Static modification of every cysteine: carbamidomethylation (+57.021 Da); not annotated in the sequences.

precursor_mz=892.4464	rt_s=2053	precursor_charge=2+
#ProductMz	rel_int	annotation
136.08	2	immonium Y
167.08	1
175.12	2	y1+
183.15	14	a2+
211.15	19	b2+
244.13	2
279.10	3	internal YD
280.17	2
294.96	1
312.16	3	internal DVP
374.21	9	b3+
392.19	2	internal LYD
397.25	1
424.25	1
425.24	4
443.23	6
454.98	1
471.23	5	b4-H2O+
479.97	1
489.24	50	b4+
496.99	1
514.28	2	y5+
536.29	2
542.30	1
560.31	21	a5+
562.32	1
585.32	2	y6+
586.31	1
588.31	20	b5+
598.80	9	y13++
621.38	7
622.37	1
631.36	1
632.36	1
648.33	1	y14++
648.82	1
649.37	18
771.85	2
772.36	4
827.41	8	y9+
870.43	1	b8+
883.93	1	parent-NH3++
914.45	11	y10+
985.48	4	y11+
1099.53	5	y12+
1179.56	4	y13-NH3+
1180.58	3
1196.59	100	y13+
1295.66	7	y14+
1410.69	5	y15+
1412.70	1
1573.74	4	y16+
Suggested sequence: PLYDVPNASGGQAGGPQR
Confidence: confident
PTMs: none
Molecular formula: C76H118N24O26
Explained intensity: 83%
Source protein: Ras and Rab interactor 1 (RIN1, Q13671)
Organism: Homo sapiens
Observed mass: 1782.878 Da
Residues whose order the peaks leave open: P1-L2, G10-Q12, G14-Q17

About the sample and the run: The sample was taken from Homo sapiens. Fragmentation type: HCD.